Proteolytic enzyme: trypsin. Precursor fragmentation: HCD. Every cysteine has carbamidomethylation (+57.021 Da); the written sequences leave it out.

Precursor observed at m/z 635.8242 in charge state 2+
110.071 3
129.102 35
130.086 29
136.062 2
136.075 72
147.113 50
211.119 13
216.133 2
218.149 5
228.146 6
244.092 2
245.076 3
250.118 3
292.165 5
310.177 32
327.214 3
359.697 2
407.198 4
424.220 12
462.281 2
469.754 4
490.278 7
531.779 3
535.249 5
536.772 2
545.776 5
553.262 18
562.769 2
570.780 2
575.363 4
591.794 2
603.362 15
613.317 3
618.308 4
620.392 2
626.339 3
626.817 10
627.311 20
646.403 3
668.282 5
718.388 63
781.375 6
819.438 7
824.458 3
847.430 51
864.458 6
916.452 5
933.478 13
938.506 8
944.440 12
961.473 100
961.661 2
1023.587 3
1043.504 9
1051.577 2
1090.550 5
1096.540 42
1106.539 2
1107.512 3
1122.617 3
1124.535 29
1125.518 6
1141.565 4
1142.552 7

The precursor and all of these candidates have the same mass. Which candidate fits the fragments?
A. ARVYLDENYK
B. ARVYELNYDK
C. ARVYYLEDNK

Answer: A
The b and y ion matches total 18 for A, 9 for B and 10 for C.

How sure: 0.99
Labelled peaks:
- 147.113: y1
- 310.177: y2
- 424.220: y3
- 553.262: y4
- 668.282: y5
- 781.375: y6
- 944.440: y7
- 1043.504: y8
- 228.146: b2
- 327.214: b3
- 490.278: b4
- 603.362: b5
- 718.388: b6
- 359.697: b6 2+
- 847.430: b7
- 961.473: b8
- 1124.535: b9
- 562.769: b9 2+
- 129.102: y1-H2O
- 130.086: y1-NH3
- 292.165: y2-H2O
- 535.249: y4-H2O
- 591.794: y9-NH3 2+
- 211.119: b2-NH3
- 1107.512: b9-NH3
- 462.281: a4
- 575.363: a5
- 819.438: a7
- 933.478: a8
- 1096.540: a9
- 626.817: precursor-H2O 2+
- 627.311: precursor-NH3 2+
- 244.092: int EN
- 245.076: int DE
- 136.075: imm Y